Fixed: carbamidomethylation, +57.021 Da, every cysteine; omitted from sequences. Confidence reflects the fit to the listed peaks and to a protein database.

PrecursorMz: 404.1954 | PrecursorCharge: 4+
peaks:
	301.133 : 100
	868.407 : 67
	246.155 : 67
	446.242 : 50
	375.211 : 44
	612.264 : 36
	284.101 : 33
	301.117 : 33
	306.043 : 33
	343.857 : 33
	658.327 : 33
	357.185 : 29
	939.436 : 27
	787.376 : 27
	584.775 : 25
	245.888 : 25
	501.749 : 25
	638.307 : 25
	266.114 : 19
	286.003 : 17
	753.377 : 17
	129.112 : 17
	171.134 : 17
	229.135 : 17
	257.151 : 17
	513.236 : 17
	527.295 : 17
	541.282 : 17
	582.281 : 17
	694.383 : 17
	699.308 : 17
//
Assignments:
ion	m/z
y2 +AR	246.155
y4 +AE	446.242
y6 +PD	658.327
y7 +E	787.376
y9^2 +SK	501.749
b2 +YH	301.133
b6	699.308
b10^2	584.775
y2-NH3	229.135
y3-H2O	357.185
b8-NH3	939.436
Peptide matches:
1. YHPDVSKEPDAEAR | 0.90
Modifications: none; Monoisotopic mass: 1612.7481 Da; Precursor mass error: +2.7 ppm; Matched intensity: 45%; Backbone bonds with an ion: 7 of 13; Source protein: Curved DNA-binding protein (cbpA, Q7AFV7); Location: 32-45; Observed mass: 1612.752 Da

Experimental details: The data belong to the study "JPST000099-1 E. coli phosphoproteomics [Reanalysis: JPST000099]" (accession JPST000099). The sample was sourced from Escherichia coli. Sample conditions: extract: phosphopeptide enrichment. The enzyme used for digestion was trypsin. These spectra were measured on TripleTOF 5600.